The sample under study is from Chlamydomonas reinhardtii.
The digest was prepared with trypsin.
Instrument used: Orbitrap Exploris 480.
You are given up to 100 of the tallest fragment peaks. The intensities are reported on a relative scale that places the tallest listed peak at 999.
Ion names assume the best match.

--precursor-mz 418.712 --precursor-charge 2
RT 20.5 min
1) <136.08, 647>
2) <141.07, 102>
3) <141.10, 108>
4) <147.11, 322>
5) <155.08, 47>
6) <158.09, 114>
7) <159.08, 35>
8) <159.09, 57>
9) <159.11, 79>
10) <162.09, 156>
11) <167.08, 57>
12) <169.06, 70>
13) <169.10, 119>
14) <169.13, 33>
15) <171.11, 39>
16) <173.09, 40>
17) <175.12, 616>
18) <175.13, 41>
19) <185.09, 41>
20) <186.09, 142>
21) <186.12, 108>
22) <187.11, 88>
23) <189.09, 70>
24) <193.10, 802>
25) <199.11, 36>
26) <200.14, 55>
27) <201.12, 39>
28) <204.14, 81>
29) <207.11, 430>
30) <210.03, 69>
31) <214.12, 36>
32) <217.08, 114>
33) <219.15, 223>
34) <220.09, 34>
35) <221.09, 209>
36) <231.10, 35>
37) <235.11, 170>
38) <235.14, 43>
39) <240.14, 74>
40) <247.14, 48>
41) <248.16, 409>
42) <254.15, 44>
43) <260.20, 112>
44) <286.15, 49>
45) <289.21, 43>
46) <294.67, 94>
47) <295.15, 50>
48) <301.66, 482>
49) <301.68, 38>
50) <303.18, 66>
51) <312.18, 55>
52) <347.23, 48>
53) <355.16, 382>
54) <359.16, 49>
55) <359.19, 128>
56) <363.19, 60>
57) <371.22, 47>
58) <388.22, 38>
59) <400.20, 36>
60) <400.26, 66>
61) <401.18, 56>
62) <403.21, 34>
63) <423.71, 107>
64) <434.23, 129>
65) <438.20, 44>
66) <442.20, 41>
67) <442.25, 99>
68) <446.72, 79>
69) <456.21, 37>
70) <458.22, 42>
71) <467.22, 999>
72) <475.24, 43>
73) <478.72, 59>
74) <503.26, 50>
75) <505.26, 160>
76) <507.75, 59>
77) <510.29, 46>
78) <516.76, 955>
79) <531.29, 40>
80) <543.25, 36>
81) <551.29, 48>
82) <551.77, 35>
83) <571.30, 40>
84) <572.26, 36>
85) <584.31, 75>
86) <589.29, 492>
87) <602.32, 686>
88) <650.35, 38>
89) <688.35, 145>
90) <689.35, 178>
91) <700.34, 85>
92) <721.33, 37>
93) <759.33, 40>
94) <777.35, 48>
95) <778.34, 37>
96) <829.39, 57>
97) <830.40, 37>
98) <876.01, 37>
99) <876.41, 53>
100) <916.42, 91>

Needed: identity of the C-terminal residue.
K (lysine).

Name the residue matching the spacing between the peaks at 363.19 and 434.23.
Observed 71.04, residue mass 71.04, matched to alanine (A).

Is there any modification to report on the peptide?
No, nothing to report.

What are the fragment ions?
147.11 [y1 +K]; 248.16 [y2 +T]; 363.19 [y3 +D]; 434.23 [y4 +A]; 505.26 [y5 +A]; 602.32 [y6 +P]; 301.66 [y6 2+]; 689.35 [y7 +S]; 235.11 [b2 +FS]; 584.31 [y6-H2O]; 207.11 [a2]; 240.14 [int PAA]; 355.16 [int PAAD]; 456.21 [int PAADT]

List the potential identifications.
FSPAADTK (prob. 99%)